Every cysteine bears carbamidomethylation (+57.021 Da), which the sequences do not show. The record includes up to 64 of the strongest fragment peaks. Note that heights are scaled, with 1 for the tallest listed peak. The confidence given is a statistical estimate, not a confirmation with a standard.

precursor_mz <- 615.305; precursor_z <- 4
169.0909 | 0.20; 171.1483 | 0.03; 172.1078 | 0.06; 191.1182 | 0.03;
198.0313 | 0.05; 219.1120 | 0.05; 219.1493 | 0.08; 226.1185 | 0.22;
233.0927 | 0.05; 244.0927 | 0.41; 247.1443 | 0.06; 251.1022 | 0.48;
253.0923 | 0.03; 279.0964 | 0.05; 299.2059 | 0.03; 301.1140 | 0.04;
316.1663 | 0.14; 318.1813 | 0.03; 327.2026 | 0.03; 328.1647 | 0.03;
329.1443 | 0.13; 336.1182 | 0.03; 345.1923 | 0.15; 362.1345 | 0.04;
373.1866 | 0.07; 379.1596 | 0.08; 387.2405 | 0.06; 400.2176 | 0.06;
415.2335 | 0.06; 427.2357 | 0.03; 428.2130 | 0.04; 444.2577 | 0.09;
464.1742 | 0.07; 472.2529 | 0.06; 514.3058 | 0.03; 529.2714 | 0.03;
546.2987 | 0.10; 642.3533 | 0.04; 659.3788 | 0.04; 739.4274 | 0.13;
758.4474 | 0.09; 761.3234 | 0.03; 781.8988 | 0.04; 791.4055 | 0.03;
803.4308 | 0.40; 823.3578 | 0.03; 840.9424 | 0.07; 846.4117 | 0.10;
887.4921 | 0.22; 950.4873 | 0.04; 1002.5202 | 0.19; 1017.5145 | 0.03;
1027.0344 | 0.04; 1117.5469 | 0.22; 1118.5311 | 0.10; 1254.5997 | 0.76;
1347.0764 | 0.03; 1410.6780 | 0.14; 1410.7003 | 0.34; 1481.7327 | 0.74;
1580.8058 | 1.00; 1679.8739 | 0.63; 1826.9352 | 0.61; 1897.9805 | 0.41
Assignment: GADYGPAFVVAGVHDDEVINREK
Posterior probability: 99%
Not ruled out: none close
Share of listed intensity explained: 77%; Backbone bonds with an ion: 15 of 22; Protein match: ethanolamine-phosphate cytidylyltransferase (SMACR_05597, A0A8S8ZIR5); Precursor neutral mass: 2457.191 Da
Peak annotations: 191.12: AF-CO internal, 219.11: AF internal, 219.15: FV-CO internal, 226.12: GPA internal, 244.09: b3, 247.14: FV internal, 251.10: DY-CO internal, 253.09: HD internal, 279.10: DY internal, 316.17: PAF internal, 318.18: AFV internal, 327.20: VIN internal, 336.12: DYG internal, 373.19: y9³⁺, 415.23: y3-NH3, 444.26: y7²⁺, 464.17: b5, 529.27: y4-NH3, 546.30: y4, 642.35: y5-NH3, 659.38: y5, 758.45: y6, 761.32: b8-H2O, 781.90: y14-H2O²⁺, 887.49: y7, 1002.52: y8, 1017.51: y19-H2O²⁺, 1117.55: y9, 1254.60: y10, 1410.70: y12, 1481.73: y13, 1580.81: y14, 1679.87: y15, 1826.94: y16, 1897.98: y17

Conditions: Taxon: Sordaria macrospora. Proteolysis: trypsin.